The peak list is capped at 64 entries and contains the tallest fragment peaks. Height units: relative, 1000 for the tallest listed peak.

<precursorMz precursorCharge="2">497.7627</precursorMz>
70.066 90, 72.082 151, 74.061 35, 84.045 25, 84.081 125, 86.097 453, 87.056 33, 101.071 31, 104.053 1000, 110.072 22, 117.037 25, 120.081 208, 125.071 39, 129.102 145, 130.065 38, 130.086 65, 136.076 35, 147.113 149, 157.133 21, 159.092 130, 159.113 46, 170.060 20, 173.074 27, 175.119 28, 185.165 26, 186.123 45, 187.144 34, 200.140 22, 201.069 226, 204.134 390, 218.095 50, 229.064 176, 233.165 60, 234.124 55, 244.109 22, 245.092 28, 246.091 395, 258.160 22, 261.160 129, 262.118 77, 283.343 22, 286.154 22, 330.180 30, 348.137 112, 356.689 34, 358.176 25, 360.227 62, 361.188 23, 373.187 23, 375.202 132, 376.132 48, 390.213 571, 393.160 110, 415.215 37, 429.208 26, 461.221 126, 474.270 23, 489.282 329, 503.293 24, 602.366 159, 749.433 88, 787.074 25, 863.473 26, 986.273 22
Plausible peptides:
1. MNFLVWGK (near certain, 99%)
Theoretical neutral mass: 993.5106 Da | Mass error: +0.2 ppm | Share of listed intensity explained: 80% | Backbone bonds with an ion: 7 of 7 | Precursor neutral mass: 993.511 Da
Ion assignments: 72.082 is Imm-V | 84.081 is Imm-K-NH3 | 86.097 is Imm-L/I | 87.056 is Imm-N | 104.053 is Imm-M | 120.081 is Imm-F | 129.102 is y1-H2O+ | 130.086 is y1-NH3+ | 147.113 is y1+ | 159.092 is Imm-W | 186.123 is y2-H2O+ | 204.134 is y2+ | 218.095 is a2+ | 229.064 is b2-NH3+ | 233.165 is int(FL-CO) | 234.124 is int(NF-CO) | 244.109 is int(WG) | 246.091 is b2+ | 258.160 is int(VW-CO) | 261.160 is int(FL) | 262.118 is int(NF) | 286.154 is int(VW) | 360.227 is int(FLV) | 373.187 is y3-NH3+ | 375.202 is int(NFL) | 376.132 is b3-NH3+ | 390.213 is y3+ | 393.160 is b3+ | 474.270 is int(NFLV) | 489.282 is y4+ | 602.366 is y5+ | 749.433 is y6+ | 863.473 is y7+

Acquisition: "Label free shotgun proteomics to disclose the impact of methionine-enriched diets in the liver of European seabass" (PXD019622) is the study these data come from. Sample species: Dicentrarchus labrax. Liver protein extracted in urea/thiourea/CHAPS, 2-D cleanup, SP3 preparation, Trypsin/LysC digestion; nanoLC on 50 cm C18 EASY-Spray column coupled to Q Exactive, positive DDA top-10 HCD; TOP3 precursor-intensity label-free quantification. Experimental condition: material: liver; time: 85 days of feeding. enzyme=trypsin. MS instrument: Q Exactive.